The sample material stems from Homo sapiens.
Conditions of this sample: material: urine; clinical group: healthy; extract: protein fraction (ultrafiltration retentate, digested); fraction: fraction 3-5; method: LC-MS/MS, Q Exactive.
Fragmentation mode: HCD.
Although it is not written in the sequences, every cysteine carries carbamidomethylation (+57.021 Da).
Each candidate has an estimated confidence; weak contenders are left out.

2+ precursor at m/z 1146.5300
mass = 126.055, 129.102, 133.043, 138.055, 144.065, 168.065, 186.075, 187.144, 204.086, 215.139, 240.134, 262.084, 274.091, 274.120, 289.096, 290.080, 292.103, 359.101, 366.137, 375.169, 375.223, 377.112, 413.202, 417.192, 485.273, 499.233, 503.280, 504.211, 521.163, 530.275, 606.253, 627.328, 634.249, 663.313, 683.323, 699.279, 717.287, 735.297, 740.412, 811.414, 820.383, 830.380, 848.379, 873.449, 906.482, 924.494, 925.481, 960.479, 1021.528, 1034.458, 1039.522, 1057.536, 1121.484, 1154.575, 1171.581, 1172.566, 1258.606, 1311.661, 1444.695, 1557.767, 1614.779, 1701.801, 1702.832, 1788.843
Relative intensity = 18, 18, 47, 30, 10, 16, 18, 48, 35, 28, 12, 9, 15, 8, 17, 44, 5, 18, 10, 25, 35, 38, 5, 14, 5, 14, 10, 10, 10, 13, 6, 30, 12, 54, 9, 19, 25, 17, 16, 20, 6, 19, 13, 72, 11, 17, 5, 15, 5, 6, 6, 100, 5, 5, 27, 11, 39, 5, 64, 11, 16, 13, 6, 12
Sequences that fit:
- TICESSGIWSNPSPICQKLD (prob. 0.90)
Calculated monoisotopic mass: 2291.0562 Da; Mass error: -4.7 ppm; Bond coverage: 14 of 19; Protein: L-selectin (SELL, P14151); Taxon: Homo sapiens; Measured neutral mass: 2291.045 Da
Ion assignments: 375.223: y3 | 503.280: y4 | 663.313: y5 | 873.449: y7 | 960.479: y8 | 1057.536: y9 | 1171.581: y10 | 1258.606: y11 | 1444.695: y12 | 1557.767: y13 | 1614.779: y14 | 1788.843: y16 | 215.139: b2 | 375.169: b3 | 504.211: b4 | 735.297: b7 | 848.379: b8 | 1034.458: b9 | 1121.484: b10 | 485.273: y4-H2O | 1039.522: y9-H2O | 717.287: b7-H2O | 187.144: a2 | 820.383: a8 | 262.084: internal CE-CO | 274.120: internal IC | 289.096: internal CQ | 290.080: internal CE | 359.101: internal CES-H2O | 377.112: internal CES | 417.192: internal CQK | 499.233: internal PICQ | 530.275: internal ICQK | 627.328: internal PICQK | 740.412: internal PICQKL | 133.043: imm C(cam)